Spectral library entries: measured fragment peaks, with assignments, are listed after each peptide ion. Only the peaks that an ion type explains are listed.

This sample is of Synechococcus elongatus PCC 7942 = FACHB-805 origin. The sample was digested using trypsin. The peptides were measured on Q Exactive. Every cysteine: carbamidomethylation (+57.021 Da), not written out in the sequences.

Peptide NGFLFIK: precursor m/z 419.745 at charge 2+
120.081|100 (imm. F); 129.102|32 (y1-H2O)
130.086|40 (y1-NH3); 144.077|12 (a2)
147.113|66 (y1); 172.071|14 (b2)
177.102|7 (internal GF-CO); 205.097|7 (internal GF)
233.165|35 (internal FL-CO); 242.186|5 (y2-H2O)
260.197|39 (y2); 261.159|37 (internal FL)
302.113|3 (b3-NH3); 318.181|14 (internal GFL)
319.140|7 (b3); 407.265|34 (y3)
408.228|5 (internal FLF); 414.213|4 (b4-H2O)
465.249|3 (internal GFLF); 520.349|35 (y4)
667.418|4 (y5); 724.437|8 (y6)
Confidence: 99%

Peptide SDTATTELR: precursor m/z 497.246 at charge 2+
102.055|9 (imm. E); 112.087|8 (imm. R-NH3)
145.097|36 (internal TA-CO); 155.081|8 (internal TA-H2O)
158.092|15 (y1-NH3); 173.092|20 (internal TA)
175.071|47 (a2); 175.119|57 (y1)
199.071|13 (internal DT-H2O); 203.066|65 (b2)
217.082|9 (internal DT); 271.176|15 (y2-NH3)
286.103|44 (b3-H2O); 288.203|65 (y2)
304.114|20 (b3); 357.140|7 (b4-H2O)
387.210|9 (y7-H2O++); 417.245|18 (y3)
518.293|37 (y4); 619.340|100 (y5)
672.370|11 (y6-H2O); 690.376|53 (y6)
773.411|7 (y7-H2O); 791.424|43 (y7)
Confidence: 99%

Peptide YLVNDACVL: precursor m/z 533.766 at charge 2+
132.102|83 (y1); 133.043|76 (imm. C(cam))
136.076|100 (imm. Y); 214.118|10 (internal VN)
230.077|26 (internal ND); 231.170|19 (y2)
232.075|10 (internal AC); 232.111|17 (internal CV-CO)
249.160|56 (a2); 260.106|9 (internal CV)
277.155|51 (b2); 301.114|37 (internal NDA)
329.146|20 (internal VND); 347.101|9 (internal DAC)
376.222|14 (b3); 400.182|9 (internal VNDA)
461.144|9 (internal NDAC); 605.293|28 (b5)
676.327|8 (b6)
Confidence: 99%

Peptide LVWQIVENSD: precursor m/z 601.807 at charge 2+
101.071|7 (imm. Q); 102.055|12 (imm. E)
134.045|25 (y1); 159.092|100 (imm. W)
174.087|8 (internal NS-CO); 185.165|50 (a2)
201.123|12 (internal VE-CO); 202.082|13 (internal NS)
203.066|14 (y2-H2O); 213.160|23 (b2)
214.155|6 (internal QI-CO); 221.077|35 (y2)
226.082|12 (internal EN-H2O); 229.118|13 (internal VE)
242.149|8 (internal QI); 244.093|7 (internal EN)
315.145|66 (internal WQ); 317.109|11 (y3-H2O)
318.093|9 (y3-NH3); 341.218|6 (internal QIV)
414.213|6 (internal VWQ); 428.229|19 (internal WQI)
527.297|17 (b4); 640.380|8 (b5)
Confidence: 99%